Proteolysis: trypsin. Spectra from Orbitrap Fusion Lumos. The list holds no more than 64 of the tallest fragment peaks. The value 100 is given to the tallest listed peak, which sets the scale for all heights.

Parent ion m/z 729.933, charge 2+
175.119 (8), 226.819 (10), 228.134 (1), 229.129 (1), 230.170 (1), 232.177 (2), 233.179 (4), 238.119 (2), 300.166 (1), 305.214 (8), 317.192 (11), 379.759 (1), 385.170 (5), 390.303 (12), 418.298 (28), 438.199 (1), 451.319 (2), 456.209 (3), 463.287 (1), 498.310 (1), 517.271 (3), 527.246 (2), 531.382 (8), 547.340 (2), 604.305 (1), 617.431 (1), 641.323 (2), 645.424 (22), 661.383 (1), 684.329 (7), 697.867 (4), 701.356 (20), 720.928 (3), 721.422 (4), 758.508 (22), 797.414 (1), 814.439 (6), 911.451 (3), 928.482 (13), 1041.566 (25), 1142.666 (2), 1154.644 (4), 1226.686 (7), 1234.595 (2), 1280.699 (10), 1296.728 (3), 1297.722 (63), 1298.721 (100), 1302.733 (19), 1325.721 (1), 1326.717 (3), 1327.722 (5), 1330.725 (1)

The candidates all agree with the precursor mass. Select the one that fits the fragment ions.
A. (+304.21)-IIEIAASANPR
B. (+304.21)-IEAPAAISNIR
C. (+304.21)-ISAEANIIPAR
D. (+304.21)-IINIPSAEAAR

Choose D, (+304.21)-IINIPSAEAAR.

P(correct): 0.99
Assigned peaks: y1+ (175.119), internal IN (228.134), y2-NH3+ (229.129), y3-NH3+ (300.166), whole tag (305.214), y3+ (317.192), internal PSAE (385.170), a1+ (390.303), b1+ (418.298), internal PSAEA (456.209), y5+ (517.271), internal PSAEAA (527.246), b2+ (531.382), y6+ (604.305), a3+ (617.431), b3+ (645.424), y7-NH3+ (684.329), y7+ (701.356), p-H2O++ (720.928), p-NH3++ (721.422), b4+ (758.508), y8-NH3+ (797.414), y8+ (814.439), y9-NH3+ (911.451), y9+ (928.482), y10+ (1041.566), b8+ (1142.666)